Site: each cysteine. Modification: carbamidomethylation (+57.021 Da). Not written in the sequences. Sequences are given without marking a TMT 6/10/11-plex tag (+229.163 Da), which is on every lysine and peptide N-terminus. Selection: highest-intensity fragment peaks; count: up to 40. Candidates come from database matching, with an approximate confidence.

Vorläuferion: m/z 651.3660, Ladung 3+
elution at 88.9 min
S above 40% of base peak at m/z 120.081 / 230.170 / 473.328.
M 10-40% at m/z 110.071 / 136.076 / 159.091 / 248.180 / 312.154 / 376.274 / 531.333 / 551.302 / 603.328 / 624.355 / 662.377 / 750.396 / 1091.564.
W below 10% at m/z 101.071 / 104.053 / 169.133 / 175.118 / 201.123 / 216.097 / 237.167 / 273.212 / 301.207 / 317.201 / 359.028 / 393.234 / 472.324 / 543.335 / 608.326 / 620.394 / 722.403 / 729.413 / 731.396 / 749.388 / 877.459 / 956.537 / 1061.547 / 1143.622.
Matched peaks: 376.274 [y1], 473.328 [y2], 237.167 [y2++], 620.394 [y3], 551.302 [y13+++], 301.207 [b1], 603.328 [b4], 750.396 [b5], 1061.547 [b8], 273.212 [a1], 722.403 [a5], 201.123 [int. LS], 312.154 [int. PVD], 120.081 [Imm-F], 230.170 [intact tag]
Hits: {"ATSNFPVDLSAFPK": 0.99}
PTMs: only the fixed ones | Mass error: -3.0 ppm | Share of listed intensity explained: 62% | Bond coverage: 7 of 13 | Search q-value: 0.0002 | Observed mass: 1951.076 Da | Order not shown by the fragments: T2-N4, P6-D8, L9-A11

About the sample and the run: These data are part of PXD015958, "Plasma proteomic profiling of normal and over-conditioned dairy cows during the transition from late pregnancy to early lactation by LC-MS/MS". This one is from Bos taurus. Sample conditions: strain: Holstein; material: blood plasma. Protease for the digest: trypsin. Spectrometer: Q Exactive Plus.